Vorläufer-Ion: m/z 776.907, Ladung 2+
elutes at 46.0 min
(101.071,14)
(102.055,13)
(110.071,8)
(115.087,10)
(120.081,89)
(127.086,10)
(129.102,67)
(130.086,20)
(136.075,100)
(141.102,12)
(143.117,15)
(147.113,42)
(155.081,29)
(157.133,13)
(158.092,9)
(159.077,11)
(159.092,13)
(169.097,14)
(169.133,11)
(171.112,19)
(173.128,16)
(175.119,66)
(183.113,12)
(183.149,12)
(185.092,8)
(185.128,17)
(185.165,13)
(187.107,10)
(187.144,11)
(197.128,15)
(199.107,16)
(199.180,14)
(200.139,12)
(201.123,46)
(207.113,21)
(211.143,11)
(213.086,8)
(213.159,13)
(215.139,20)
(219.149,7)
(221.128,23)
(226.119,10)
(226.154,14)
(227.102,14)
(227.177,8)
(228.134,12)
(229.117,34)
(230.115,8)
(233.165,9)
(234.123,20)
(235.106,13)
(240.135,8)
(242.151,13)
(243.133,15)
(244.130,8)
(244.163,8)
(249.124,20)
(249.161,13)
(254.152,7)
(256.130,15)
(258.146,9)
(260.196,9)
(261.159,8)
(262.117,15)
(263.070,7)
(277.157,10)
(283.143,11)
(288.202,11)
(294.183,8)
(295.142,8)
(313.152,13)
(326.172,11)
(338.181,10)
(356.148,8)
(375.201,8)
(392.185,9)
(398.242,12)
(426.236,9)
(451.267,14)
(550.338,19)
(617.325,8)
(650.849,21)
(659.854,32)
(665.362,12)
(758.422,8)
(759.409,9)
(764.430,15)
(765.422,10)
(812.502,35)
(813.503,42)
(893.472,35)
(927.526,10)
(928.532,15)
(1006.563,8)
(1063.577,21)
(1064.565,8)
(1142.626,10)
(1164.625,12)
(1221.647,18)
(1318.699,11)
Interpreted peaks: 175.119 -> y1 +R; 338.181 -> y2 +Y; 550.338 -> y4 +LV; 665.362 -> y5 +D; 764.430 -> y6 +V; 893.472 -> y7 +E; 1006.563 -> y8 +I; 1063.577 -> y9 +G; 1164.625 -> y10 +T; 1221.647 -> y11 +G; 1318.699 -> y12 +P; 659.854 -> y12^2; 235.106 -> b2 +YA; 158.092 -> y1-17; 650.849 -> y12-18^2; 207.113 -> a2; 226.119 -> internal APG; 256.130 -> internal PGT; 313.152 -> internal PGTG; 426.236 -> internal PGTGI; 102.055 -> imm(E); 136.075 -> imm(Y)
Ranking:
#1 YAPGTGIEVDLVYR (prob. 99%)
Mods: none
Formula: C71H109N17O22
Intensity explained: 29%
Bonds covered: 11 of 13

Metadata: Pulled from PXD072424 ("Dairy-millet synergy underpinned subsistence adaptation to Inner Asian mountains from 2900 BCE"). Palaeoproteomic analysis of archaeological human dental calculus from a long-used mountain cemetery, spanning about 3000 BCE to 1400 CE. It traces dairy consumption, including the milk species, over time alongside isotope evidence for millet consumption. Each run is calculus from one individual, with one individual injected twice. The sample was digested using trypsin. MS instrument: Q Exactive HF.